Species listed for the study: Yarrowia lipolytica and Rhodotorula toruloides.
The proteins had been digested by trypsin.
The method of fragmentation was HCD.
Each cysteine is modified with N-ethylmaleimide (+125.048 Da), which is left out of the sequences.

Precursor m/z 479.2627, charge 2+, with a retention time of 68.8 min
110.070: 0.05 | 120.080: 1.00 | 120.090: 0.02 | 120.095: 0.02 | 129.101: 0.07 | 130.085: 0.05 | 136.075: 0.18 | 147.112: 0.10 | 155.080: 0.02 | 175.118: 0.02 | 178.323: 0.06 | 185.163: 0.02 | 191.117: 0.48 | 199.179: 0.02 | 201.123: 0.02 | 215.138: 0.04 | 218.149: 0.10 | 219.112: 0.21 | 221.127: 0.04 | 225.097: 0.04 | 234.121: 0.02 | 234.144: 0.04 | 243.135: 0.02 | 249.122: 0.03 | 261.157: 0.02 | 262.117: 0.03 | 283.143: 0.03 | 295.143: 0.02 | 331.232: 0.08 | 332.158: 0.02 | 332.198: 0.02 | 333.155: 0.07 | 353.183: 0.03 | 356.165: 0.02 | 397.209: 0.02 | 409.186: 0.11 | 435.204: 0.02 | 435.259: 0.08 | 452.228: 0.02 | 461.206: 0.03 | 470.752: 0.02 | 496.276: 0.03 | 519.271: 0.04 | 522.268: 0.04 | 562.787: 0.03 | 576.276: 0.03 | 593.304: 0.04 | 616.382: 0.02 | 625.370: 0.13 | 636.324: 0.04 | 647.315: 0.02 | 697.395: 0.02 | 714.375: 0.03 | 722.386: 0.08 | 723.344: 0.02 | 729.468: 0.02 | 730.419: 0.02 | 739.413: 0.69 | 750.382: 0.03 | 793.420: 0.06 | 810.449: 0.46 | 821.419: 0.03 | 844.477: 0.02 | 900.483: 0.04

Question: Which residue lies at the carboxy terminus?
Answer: It is lysine (K).

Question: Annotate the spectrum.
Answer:
y(1) 147.112
y(2) 218.149
y(3) 331.232
y(5) 625.370
y(6) 739.413
y(7) 810.449
b(2) 219.112
b(3) 333.155
y(1)-H2O 129.101
y(1)-NH3 130.085
y(2)-NH3 201.123
y(6)-NH3 722.386
y(7)-NH3 793.420
y(7)-NH3²⁺ 397.209
b(6)-NH3 723.344
a(2) 191.117
prec-NH3²⁺ 470.752
int NF-CO 234.121
int FL 261.157
int NF 262.117
int FF 295.143
int FLA 332.198
int NFF 409.186
int NFFL 522.268
imm F 120.080

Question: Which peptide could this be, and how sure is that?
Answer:
- FANFFLAK | 0.99

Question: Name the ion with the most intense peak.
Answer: m/z 120.080: imm F, the immonium ion of phenylalanine.

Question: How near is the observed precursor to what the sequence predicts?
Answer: The calculated m/z equals 479.2633; accordingly, the error equals -1.2 ppm.

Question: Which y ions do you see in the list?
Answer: y1, y2, y3, y5, y6 and y7.

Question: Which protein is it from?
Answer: HECT-type E3 ubiquitin transferase (Rt10032_c13g5134, A0A511KL67, Rhodotorula toruloides), residues 943 to 950 (not unique: other genes encoding it, 3).